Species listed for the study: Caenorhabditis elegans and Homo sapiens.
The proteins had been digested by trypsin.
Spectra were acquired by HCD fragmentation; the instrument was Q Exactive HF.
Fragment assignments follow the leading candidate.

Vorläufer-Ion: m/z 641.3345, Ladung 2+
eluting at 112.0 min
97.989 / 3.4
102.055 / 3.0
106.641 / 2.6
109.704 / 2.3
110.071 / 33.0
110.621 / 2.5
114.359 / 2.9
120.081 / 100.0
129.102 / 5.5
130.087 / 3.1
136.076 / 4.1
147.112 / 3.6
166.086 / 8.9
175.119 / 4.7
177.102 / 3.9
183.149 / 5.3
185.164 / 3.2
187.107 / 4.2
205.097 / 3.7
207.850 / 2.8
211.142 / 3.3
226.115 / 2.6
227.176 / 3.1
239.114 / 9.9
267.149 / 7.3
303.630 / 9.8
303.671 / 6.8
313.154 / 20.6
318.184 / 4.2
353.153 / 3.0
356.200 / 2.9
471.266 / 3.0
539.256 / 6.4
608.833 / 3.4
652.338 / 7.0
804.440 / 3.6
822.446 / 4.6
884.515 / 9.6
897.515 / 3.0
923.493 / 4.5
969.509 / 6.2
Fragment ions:
y1 166.086
y2 313.154
b2 239.114
b4 353.153
b5 539.256
b6 652.338
b8 822.446
b9 969.509
b8-H2O 804.440
int GF-CO 177.102
int GF 205.097
int IL 227.176
immonium H 110.071
immonium F 120.081
Best candidate: HTGGK(cm)ILGFFF
Assignment confidence: moderate, 75%
Other candidates: none close